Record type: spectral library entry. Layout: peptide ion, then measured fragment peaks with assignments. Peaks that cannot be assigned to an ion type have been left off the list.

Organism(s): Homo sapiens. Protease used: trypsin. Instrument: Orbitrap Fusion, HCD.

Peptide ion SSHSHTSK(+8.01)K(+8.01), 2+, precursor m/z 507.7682
703.405		100 (y6)
137.116		85 (y1-H2O)
420.736		79 (y7^2)
498.762		63 (precursor-H2O^2)
155.127		52 (y1)
616.378		39 (y5)
411.730		32 (y7-H2O^2)
479.317		30 (y4)
225.098		30 (internal SH)
860.413		29 (b8)
312.131		26 (b3)
840.465		22 (y7)
399.162		22 (b4)
518.210		20 (b5-H2O)
464.248		18 (y8^2)
619.256		18 (b6-H2O)
378.268		18 (y3)
685.392		16 (y6-H2O)
637.270		14 (b6)
326.143		14 (internal SHT)
175.071		13 (b2)
462.257		13 (internal HTSK(+8.01))
842.403		13 (b8-H2O)
147.076		13 (a2)
291.235		12 (y2)
294.119		12 (b3-H2O)
724.306		11 (b7)
224.148		11 (internal SK(+8.01))
239.114		8 (internal HT)
Chance of being right: 99%

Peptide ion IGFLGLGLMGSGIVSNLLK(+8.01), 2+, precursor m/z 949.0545
1296.740		100 (y13)
995.599		90 (y10)
1126.639		87 (y11)
120.081		86 (immonium F)
318.181		80 (b3)
460.293		50 (a5)
582.369		47 (y5)
488.287		44 (b5)
1466.848		43 (y15)
375.203		43 (internal GFLG)
681.440		40 (y6)
851.552		23 (y8)
640.380		22 (b7-H2O)
658.395		19 (b7)
1409.824		18 (y14)
315.166		17 (internal SNL)
495.337		17 (y4)
268.211		16 (y2)
341.218		15 (internal NLL)
630.395		15 (a7)
228.134		11 (internal NL)
753.455		11 (b8-H2O)
884.496		10 (b9-H2O)
414.234		10 (internal IVSN)
171.112		9 (b2)
794.524		9 (y7)
143.117		9 (a2)
1109.622		6 (y11-NH3)
284.197		6 (internal LGL)
902.503		6 (b9)
Chance of being right: 99%